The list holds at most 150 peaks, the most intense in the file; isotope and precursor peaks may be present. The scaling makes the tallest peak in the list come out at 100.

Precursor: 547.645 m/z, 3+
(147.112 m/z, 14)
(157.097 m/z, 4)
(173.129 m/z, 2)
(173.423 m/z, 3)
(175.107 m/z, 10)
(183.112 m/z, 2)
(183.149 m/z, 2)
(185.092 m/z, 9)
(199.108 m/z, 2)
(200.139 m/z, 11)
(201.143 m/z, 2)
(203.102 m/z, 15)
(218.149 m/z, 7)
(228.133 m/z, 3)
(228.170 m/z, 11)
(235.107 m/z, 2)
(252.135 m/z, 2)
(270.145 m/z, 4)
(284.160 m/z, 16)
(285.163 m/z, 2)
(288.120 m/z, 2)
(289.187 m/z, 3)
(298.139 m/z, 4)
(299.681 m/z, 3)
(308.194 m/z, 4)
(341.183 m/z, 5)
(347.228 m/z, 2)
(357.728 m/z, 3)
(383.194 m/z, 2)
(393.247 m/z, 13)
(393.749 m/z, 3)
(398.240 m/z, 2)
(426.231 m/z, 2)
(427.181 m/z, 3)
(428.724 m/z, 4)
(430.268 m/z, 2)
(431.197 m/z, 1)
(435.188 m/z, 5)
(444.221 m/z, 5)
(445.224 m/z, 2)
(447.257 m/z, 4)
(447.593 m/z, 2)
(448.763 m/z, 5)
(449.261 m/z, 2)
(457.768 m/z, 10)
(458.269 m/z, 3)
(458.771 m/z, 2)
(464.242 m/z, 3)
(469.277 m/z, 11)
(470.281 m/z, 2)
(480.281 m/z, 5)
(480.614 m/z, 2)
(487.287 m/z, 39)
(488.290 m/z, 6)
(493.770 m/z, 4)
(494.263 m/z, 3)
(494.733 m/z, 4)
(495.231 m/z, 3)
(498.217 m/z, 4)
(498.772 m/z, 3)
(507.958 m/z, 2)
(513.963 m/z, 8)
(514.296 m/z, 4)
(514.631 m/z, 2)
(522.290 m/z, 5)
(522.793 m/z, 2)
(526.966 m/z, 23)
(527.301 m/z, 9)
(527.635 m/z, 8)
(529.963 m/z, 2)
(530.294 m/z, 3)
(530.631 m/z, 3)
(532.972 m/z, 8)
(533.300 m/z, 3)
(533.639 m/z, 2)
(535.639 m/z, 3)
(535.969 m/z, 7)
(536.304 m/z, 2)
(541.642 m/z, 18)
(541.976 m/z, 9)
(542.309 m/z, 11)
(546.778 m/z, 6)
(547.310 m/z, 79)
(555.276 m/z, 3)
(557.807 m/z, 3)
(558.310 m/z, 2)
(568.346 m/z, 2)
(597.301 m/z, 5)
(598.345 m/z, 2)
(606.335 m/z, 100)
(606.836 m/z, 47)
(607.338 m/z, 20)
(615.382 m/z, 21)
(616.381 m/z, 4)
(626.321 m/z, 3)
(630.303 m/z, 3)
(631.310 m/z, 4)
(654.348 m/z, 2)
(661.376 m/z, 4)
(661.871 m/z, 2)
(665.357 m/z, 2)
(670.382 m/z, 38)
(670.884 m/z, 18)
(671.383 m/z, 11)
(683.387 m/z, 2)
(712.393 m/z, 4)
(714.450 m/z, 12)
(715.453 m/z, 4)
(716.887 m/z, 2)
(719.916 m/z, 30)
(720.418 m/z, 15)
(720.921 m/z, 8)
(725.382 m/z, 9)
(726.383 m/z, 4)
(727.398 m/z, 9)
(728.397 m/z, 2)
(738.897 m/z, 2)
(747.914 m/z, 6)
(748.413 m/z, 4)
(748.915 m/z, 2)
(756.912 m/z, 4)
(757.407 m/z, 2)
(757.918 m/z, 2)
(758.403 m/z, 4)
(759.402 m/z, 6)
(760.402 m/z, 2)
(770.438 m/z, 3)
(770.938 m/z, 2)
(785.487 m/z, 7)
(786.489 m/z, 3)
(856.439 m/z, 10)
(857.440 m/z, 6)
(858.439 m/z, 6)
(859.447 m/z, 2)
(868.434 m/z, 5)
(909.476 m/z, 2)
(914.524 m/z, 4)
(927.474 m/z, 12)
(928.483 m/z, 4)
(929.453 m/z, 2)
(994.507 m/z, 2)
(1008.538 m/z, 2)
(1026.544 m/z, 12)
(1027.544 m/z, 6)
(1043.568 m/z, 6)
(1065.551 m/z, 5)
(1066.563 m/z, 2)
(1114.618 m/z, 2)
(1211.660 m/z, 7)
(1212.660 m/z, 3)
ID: TTVKPAEEAVKPTAAK
Est. probability: 0.99
Next best: none
PTMs: none | Molecular formula: C72H125N19O24 | Calculated mass: 1639.9145 Da | Intensity explained: 72% | Backbone bonds with an ion: 14 of 15 | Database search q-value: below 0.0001 | Precursor neutral mass: 1639.913 Da | Order not shown by the fragments: P12-T13
Annotated peaks:
147.11	y1
175.11	a2
185.09	b2-18
199.11	int(PT)
200.14	y2-18
201.14	y2-18 M+1
203.10	b2
218.15	y2
228.17	int(VK)
252.14	int(PTA-18)
270.15	int(PTA)
284.16	b3-18
285.16	b3-18 M+1
289.19	y3
298.14	int(PAE)
299.68	b6^2
308.19	y6^2
341.18	int(PTAA)
357.73	y7^2
393.25	y8^2
393.75	y8^2 M+1
398.24	int(KPTA)
426.23	int(KPAE)
427.18	int(PAEE)
428.72	b8^2
430.27	b4
447.26	y13^3
447.59	y13^3 M+1
448.76	y9-18^2
449.26	y9-18^2 M+1
457.77	y9^2
458.27	y9^2 M+1
458.77	y9^2 M+2
464.24	b9^2
469.28	y5-18
470.28	y5-18 M+1
480.28	y14^3
480.61	y14^3 M+1
487.29	y5
488.29	y5 M+1
498.22	int(PAEEA)
513.96	y15^3
514.30	y15^3 M+1
514.63	y15^3 M+2
522.29	y10^2
522.79	y10^2 M+1
541.64	precursor-18^3
541.98	precursor-18^3 M+1
542.31	precursor-18^3 M+2
557.81	y11^2
558.31	y11^2 M+1
606.34	y12^2
606.84	y12^2 M+1
607.34	y12^2 M+2
615.38	y6
616.38	y6 M+1
661.38	y13-18^2
670.38	y13^2
670.88	y13^2 M+1
671.38	y13^2 M+2
712.39	b14^2
714.45	y7
715.45	y7 M+1
719.92	y14^2
720.42	y14^2 M+1
720.92	y14^2 M+2
727.40	b7
728.40	b7 M+1
747.91	b15^2
748.41	b15^2 M+1
748.92	b15^2 M+2
770.44	y15^2
770.94	y15^2 M+1
785.49	y8
786.49	y8 M+1
856.44	b8
857.44	b8 M+1
858.44	b8 M+2
859.45	b8 M+3
914.52	y9
927.47	b9
928.48	b9 M+1
1008.54	b10-18
1026.54	b10
1027.54	b10 M+1
1043.57	y10
1114.62	y11
1211.66	y12
1212.66	y12 M+1

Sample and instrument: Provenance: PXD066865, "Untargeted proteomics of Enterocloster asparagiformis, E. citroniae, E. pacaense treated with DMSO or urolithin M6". The sample: material: cell lysate; treatment: vehicle (DMSO); time: 4 h. The proteins had been digested by trypsin. The peptides were measured on Orbitrap Fusion.